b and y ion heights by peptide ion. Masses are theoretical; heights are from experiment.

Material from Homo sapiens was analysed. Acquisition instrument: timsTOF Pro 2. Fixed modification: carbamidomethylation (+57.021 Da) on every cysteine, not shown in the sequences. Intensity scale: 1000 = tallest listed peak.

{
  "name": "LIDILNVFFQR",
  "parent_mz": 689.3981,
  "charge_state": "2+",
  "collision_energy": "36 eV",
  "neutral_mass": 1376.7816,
  "mzs": [342.202, 450.246, 455.286, 568.370, 597.314, 682.413, 696.383, 781.482, 810.426, 923.510, 1036.594, 1151.621, 1264.705],
  "intensities": [738, 518, 610, 494, 787, 354, 524, 390, 1000, 896, 281, 683, 591],
  "ann": ["b3", "y3", "b4", "b5", "y4", "b6", "y5", "b7", "y6", "y7", "y8", "y9", "y10"]
}

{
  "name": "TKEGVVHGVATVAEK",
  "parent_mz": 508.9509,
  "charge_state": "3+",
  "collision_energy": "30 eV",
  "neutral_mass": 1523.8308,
  "mzs": [230.150, 276.155, 347.193, 359.193, 376.208, 404.719, 454.253, 456.251, 505.785, 515.282, 540.296, 547.309, 583.830, 589.830, 614.351, 618.346, 625.349, 648.351, 689.870, 712.399, 717.414, 774.436, 808.431, 911.495, 1010.563, 1079.584, 1109.631, 1166.653, 1178.653, 1295.695],
  "intensities": [240, 468, 300, 443, 595, 570, 451, 578, 607, 173, 380, 300, 430, 350, 219, 620, 375, 1000, 329, 375, 405, 494, 405, 228, 173, 228, 207, 283, 291, 312],
  "ann": ["b2", "y2", "y3", "b3", "b7(2+)", "b8(2+)", "b9(2+)", "y9(2+)", "y10(2+)", "b5", "b11(2+)", "y5", "y12(2+)", "b12(2+)", "b6", "y6", "b13(2+)", "y13(2+)", "b14(2+)", "y14(2+)", "y7", "y8", "b8", "y9", "y10", "b11", "y11", "y12", "b12", "y13"]
}

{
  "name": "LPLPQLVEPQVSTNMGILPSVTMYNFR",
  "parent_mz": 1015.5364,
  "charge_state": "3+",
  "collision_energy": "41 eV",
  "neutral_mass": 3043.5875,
  "mzs": [322.187, 436.230, 557.771, 599.294, 614.313, 662.424, 670.855, 730.334, 761.492, 764.886, 831.382, 890.535, 930.450, 1017.482, 1078.037, 1114.535, 1115.646, 1214.714, 1227.619, 1301.746, 1402.794],
  "intensities": [433, 461, 652, 354, 525, 595, 617, 170, 581, 645, 468, 560, 674, 475, 553, 830, 1000, 688, 369, 333, 142],
  "ann": ["y2", "y3", "y9(2+)", "y4", "y10(2+)", "b6", "y11(2+)", "y5", "b7", "y13(2+)", "y6", "b8", "y7", "y8", "y19(2+)", "y9", "b10", "b11", "y10", "b12", "b13"]
}

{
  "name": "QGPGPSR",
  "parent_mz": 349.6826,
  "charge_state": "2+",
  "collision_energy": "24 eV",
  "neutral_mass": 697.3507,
  "mzs": [262.151, 283.140, 359.204, 416.225, 513.278, 570.299],
  "intensities": [482, 301, 523, 1000, 596, 176],
  "ann": ["y2", "b3", "y3", "y4", "y5", "y6"]
}